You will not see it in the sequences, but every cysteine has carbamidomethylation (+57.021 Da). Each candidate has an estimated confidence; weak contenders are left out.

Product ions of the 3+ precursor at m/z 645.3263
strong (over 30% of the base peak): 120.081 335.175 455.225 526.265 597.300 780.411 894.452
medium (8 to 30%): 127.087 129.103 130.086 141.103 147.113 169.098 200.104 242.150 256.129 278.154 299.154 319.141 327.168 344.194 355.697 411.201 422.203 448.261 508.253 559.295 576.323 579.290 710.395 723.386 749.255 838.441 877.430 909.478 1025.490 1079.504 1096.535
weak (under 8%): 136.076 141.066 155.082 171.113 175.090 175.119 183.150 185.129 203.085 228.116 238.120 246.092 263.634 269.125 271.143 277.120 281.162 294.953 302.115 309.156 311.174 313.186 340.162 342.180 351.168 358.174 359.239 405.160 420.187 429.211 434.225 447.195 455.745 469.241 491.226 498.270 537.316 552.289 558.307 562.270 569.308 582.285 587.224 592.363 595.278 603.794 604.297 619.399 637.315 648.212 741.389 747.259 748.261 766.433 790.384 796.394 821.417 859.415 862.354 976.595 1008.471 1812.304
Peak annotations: 147.113 y1 | 278.154 y2 | 335.175 y3 | 448.261 y4 | 576.323 y5 | 723.386 y6 | 780.411 y7 | 894.452 y8 | 1025.490 y9 | 1096.535 y10 | 169.098 b2 | 256.129 b3 | 327.168 b4 | 455.225 b5 | 526.265 b6 | 597.300 b7 | 838.441 b9 | 909.478 b10 | 129.103 y1-H2O | 130.086 y1-NH3 | 559.295 y5-NH3 | 877.430 y8-NH3 | 1008.471 y9-NH3 | 1079.504 y10-NH3 | 238.120 b3-H2O | 309.156 b4-H2O | 508.253 b6-H2O | 579.290 b7-H2O | 821.417 b9-NH3 | 141.103 a2 | 498.270 a6 | 569.308 a7 | 171.113 IG internal | 175.090 AM-CO internal | 185.129 AI internal | 200.104 AQ internal | 203.085 AM internal | 242.150 IQ internal | 246.092 MN internal | 271.143 AQA internal | 313.186 AIQ internal | 319.141 NGF internal | 342.180 AQAA internal | 358.174 ASAQ internal | 120.081 F immonium
First choice: PASAQAAIQAMNGFQIGMK (firm, 99%)
Mods: none | Monoisotopic mass: 1932.9550 Da | Mass error: +1.1 ppm | Bond coverage: 16 of 18 | Residues whose order the peaks leave open: P1-A2, I8-Q9

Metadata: Species sampled: Homo sapiens. Fragmentation was done with HCD.